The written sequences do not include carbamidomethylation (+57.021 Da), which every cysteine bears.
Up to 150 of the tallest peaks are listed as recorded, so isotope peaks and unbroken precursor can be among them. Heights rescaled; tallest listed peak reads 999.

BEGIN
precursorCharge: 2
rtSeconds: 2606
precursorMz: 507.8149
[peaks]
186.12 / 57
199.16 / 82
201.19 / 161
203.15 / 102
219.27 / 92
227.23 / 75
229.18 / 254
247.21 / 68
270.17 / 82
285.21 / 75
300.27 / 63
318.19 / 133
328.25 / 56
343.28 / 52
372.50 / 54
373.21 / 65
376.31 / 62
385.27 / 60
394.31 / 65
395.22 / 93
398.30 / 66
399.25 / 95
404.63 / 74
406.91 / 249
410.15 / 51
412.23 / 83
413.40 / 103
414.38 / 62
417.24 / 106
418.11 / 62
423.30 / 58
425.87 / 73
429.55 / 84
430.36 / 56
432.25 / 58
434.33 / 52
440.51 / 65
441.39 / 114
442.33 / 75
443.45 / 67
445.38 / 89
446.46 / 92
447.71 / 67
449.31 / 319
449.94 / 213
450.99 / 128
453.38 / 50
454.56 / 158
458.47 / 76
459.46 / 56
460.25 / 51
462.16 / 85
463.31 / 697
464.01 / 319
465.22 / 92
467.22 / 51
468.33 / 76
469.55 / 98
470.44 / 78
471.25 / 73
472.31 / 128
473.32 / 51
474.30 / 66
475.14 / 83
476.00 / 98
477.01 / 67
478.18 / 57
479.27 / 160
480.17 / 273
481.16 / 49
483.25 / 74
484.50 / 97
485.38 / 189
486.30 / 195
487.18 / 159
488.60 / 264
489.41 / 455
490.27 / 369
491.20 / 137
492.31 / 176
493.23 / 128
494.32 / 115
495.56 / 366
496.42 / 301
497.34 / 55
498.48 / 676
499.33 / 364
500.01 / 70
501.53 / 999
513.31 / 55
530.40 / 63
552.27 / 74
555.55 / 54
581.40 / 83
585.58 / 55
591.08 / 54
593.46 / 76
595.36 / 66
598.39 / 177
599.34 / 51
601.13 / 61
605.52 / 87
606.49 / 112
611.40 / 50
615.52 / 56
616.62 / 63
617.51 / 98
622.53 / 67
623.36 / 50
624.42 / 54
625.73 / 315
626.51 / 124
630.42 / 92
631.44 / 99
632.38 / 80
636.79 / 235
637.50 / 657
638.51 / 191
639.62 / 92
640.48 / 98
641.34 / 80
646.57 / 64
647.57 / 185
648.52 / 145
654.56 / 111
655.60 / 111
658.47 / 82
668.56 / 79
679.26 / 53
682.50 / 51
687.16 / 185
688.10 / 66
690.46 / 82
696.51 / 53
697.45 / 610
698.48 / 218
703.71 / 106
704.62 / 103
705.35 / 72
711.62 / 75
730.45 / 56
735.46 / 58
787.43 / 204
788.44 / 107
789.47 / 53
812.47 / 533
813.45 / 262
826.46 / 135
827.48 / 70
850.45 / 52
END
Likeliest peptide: VGKLSLVDLA, probability 0.99
Elemental formula: C46H83N11O14
Matched intensity: 21%
Cleavages seen: 7 of 9
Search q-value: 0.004
Order taken from the database: V1-K3
Fragment assignments: 203.15 (y2), 285.21 (b3), 318.19 (y3), 398.30 (b4), 417.24 (y4), 463.31 (b9^2), 485.38 (b5), 498.48 (precursor-18^2), 530.40 (y5), 581.40 (b6-17), 598.39 (b6), 617.51 (y6), 697.45 (b7), 698.48 (b7 M+1), 730.45 (y7), 812.47 (b8), 813.45 (b8 M+1)

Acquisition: Sample conditions: run type: standard; material: synthetic tryptic peptide pool. For these measurements the instrument was Orbitrap Fusion ETD and fragmentation was done by CID. Fragment m/z values are accurate only to about 0.5. Material: synthetic peptides.